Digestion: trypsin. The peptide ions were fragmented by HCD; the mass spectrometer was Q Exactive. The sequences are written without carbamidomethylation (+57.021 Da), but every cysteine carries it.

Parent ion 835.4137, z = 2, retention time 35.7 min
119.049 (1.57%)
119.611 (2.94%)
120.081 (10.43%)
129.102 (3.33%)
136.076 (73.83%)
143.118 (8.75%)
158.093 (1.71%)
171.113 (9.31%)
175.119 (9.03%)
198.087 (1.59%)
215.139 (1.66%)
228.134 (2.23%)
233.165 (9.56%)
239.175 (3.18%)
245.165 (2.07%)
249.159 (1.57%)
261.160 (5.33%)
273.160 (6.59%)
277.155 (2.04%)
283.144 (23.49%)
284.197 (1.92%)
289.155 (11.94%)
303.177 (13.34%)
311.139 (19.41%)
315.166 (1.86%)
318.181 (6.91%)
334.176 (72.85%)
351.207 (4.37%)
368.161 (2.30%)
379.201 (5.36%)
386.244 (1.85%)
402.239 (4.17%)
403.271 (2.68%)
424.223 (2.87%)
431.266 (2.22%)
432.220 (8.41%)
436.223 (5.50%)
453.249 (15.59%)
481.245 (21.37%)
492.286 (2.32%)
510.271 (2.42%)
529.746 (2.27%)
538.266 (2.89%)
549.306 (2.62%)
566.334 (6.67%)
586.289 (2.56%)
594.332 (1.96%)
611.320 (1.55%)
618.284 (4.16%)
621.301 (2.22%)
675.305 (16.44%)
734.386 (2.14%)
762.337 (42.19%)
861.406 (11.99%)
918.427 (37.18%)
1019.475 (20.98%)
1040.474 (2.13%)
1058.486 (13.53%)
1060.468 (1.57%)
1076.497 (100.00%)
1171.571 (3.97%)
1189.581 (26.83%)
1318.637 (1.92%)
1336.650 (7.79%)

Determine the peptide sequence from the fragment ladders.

The precursor ion (m/z 835.4137, charge 2+) has a neutral mass of 1668.813 Da.

y ions: C-terminus first, starting mass water plus a proton (19.018):
y1 175.119: +156.101 = R
y ion 303.177: +128.058 = possibly Q, or A + G
y ion 432.220: +129.043 = E
y ion 618.284: +186.064 = possibly W, or A + D, or E + G
y ion 675.305: +57.021 = G
y ion 762.337: +87.032 = S
y ion 861.406: +99.069 = V
y ion 918.427: +57.021 = G
y ion 1019.475: +101.048 = T
y ion 1076.497: +57.022 = G
y ion 1189.581: +113.084 = L/I
y ion 1336.650: +147.069 = F
From the last y ion to the whole peptide (MH+): 333.17 = a gap, not read here

b ladder from the N-terminus, baseline proton = 1.007:
b2 171.113: +170.106 = possibly A + V, or G + L/I
b3 334.176: +163.063 = Y
b4 481.245: +147.069 = F
b5 594.332: +113.087 = L/I

Reading, N- to C-terminus: <170.106>YFLGTGVSG<186.064>E<128.058>R (unresolved stretches are given as masses). L stands for leucine or isoleucine, which have the same mass.

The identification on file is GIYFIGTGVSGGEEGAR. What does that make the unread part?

The gap of 170.106 is GI, calculated 170.106.
The gap of 186.064 is GE, calculated 186.064.
The gap of 128.058 is GA, calculated 128.059.
Its calculated mass is 1668.811 Da, and the precursor gives 1668.813.

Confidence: 0.99
Fragment assignments:
- 120.081: Imm-F
- 136.076: Imm-Y
- 143.118: a2
- 158.093: y1-NH3
- 171.113: b2
- 175.119: y1
- 233.165: internal FI-CO
- 249.159: internal IY-CO
- 261.160: internal FI
- 277.155: internal IY
- 283.144: internal YF-CO
- 303.177: y3
- 311.139: internal YF
- 315.166: internal GTGV
- 318.181: internal FIG
- 334.176: b3
- 424.223: internal IYF
- 432.220: y4
- 453.249: a4
- 481.245: b4
- 529.746: y12-H2O^2+
- 566.334: a5
- 586.289: y13-H2O^2+
- 594.332: b5
- 618.284: y6
- 675.305: y7
- 734.386: b7-H2O
- 762.337: y8
- 861.406: y9
- 918.427: y10
- 1019.475: y11
- 1058.486: y12-H2O
- 1076.497: y12
- 1171.571: y13-H2O
- 1189.581: y13
- 1318.637: y14-H2O
- 1336.650: y14